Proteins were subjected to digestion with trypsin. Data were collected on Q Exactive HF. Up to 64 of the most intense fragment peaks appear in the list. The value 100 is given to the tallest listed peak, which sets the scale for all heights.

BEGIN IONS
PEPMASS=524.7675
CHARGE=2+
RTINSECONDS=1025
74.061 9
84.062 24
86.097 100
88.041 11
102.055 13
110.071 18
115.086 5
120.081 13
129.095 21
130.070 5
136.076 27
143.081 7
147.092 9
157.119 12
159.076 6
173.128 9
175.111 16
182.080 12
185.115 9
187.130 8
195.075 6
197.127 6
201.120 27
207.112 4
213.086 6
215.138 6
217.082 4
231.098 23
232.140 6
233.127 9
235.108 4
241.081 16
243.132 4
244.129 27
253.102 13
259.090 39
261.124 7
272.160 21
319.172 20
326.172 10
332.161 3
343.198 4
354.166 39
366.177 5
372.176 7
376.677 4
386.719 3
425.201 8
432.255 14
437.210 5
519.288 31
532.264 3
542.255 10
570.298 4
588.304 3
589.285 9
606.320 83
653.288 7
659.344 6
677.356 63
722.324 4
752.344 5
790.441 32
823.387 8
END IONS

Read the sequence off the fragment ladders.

Precursor m/z = 524.7675, charge = 2+, neutral mass = 1047.520 Da.

Stepping through the y ions from the C-terminus, beginning from water plus a proton (19.018):
y2 232.140: +213.122 = perhaps G + R, or N + V (order unknown)
y3 319.172: +87.032 = S
y4 432.255: +113.083 = L/I
y5 519.288: +87.033 = S
y6 606.320: +87.032 = S
y7 677.356: +71.036 = A
y8 790.441: +113.085 = L/I
Remainder from the last y ion to MH+: 258.09 = tentatively E + E

b series, reading in from the N-terminus, initial value a proton (1.007):
b2 259.090: +258.083 = tentatively E + E
b3 372.176: +113.086 = L/I

The steps fix (258.083 Da)LASSLS(213.122 Da), where a mass stands for residues that they leave open. L is written for L/I.

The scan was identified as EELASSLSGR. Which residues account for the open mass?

The gap of 258.083 is EE, calculated 258.085.
The gap of 213.122 is GR, calculated 213.123.
Peptide mass: 1047.520 Da (calculated).

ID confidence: confident
Interpreted peaks:
immonium L/I: 86.097
a1: 102.055
internal AS: 159.076
internal EL-CO: 215.138
a2: 231.098
y2: 232.140
b2-H2O: 241.081
internal EL: 243.132
b2: 259.090
internal LAS: 272.160
y3: 319.172
b3-H2O: 354.166
b3: 372.176
y8-H2O 2+: 386.719
b4-H2O: 425.201
y4: 432.255
y5: 519.288
y6-H2O: 588.304
y6: 606.320
y7-H2O: 659.344
y7: 677.356
y8: 790.441